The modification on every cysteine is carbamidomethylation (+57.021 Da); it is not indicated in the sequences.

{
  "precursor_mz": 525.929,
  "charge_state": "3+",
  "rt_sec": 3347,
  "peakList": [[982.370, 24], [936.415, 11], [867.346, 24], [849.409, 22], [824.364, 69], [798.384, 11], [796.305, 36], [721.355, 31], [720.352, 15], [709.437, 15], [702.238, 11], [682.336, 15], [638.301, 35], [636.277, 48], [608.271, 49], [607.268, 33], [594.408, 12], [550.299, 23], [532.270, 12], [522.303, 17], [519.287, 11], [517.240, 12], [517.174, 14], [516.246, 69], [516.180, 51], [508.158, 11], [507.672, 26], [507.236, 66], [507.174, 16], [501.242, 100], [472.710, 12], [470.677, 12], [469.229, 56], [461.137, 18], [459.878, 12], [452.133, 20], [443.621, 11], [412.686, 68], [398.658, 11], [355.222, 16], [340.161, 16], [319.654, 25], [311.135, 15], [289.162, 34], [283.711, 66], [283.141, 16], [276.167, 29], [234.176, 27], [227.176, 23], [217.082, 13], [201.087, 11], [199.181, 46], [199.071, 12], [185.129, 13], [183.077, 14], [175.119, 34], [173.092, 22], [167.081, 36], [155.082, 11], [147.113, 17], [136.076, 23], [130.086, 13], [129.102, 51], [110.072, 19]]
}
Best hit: RKPIVDACETCAR
Chance of being right: 0.99
Alternative assignments: none in contention
Modified residues: only the fixed ones; Intensity explained: 17%; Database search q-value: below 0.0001; Neutral mass: 1574.765 Da; Order not shown by the fragments: R1-V5, T10-A12
Fragment ions: 175.12 -> y_1, 507.24 -> y_4, 636.28 -> y_5, 796.31 -> y_6, 398.66 -> y_6^2, 867.35 -> y_7, 982.37 -> y_8, 594.41 -> b_5, 709.44 -> b_6, 355.22 -> b_6^2

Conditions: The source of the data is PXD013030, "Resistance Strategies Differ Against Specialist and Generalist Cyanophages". Experimental condition: organism: Synechococcus; treatment: cyanophage infection. Proteins were proteolysed with trypsin. MS/MS on Q Exactive, fragmentation by HCD.